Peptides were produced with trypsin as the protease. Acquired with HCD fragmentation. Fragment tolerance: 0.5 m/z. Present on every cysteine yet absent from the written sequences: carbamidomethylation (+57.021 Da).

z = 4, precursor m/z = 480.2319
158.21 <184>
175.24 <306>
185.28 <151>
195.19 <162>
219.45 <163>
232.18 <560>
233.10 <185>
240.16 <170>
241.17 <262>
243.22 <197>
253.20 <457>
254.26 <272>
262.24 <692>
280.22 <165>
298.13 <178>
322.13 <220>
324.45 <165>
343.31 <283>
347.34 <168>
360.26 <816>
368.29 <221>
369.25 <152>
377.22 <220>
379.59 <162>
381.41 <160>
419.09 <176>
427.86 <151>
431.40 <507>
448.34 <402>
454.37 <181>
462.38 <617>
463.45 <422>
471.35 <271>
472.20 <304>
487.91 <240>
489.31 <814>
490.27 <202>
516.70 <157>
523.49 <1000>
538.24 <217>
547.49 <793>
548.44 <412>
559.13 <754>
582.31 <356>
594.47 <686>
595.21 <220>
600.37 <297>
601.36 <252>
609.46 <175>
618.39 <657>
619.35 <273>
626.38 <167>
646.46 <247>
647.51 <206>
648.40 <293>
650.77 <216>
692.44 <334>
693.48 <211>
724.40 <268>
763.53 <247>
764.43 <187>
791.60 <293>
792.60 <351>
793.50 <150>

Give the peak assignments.
y1: 175.24
y2: 232.18
y3: 360.26
y4: 489.31
y5: 618.39
b2: 253.20
b3: 368.29
b5: 538.24
b7: 724.40
b8++: 431.40
b9++: 487.91
b10++: 523.49
b11++: 559.13
b12++: 594.47
b17+++: 582.31
y1-NH3: 158.21
y4-H2O: 471.35
y5-H2O: 600.37
y4 isotope: 490.27
y5 isotope: 619.35

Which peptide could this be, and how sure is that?
DHDVAGEHLAAALEEQGR (0.99)

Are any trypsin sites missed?
No missed cleavages.